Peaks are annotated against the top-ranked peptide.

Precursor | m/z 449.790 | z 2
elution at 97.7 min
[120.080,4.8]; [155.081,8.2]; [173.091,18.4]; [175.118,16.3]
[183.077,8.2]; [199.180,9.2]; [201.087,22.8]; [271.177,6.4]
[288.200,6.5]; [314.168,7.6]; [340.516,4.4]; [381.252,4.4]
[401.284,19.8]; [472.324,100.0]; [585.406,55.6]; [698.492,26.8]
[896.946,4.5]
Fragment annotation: y1 +R at 175.118; y2 +L at 288.200; y3 +L at 401.284; y4 +A at 472.324; y5 +I at 585.406; y6 +L at 698.492; b2 +EA at 201.087; b3 +L at 314.168; y2-NH3 at 271.177; b2-H2O at 183.077; a2 at 173.091
Best match: EALIALLR (prob. 0.99)
Modifications: none
Monoisotopic mass: 897.5648 Da
Intensity explained: 89%
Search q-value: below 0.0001
Protein: Plastin-2 (LCP1, P13796)
Species: Homo sapiens
Observed mass: 897.565 Da
Order taken from the database: E1-A2

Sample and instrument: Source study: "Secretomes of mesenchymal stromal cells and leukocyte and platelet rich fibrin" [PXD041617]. The biological material was derived from Homo sapiens. Conditions of this sample: material: L-PRF conditioned medium; extract: conditioned medium, 3 kDa ultrafiltration. The peptides result from digestion with trypsin. Instrument = LTQ Orbitrap Elite; fragmentation = HCD.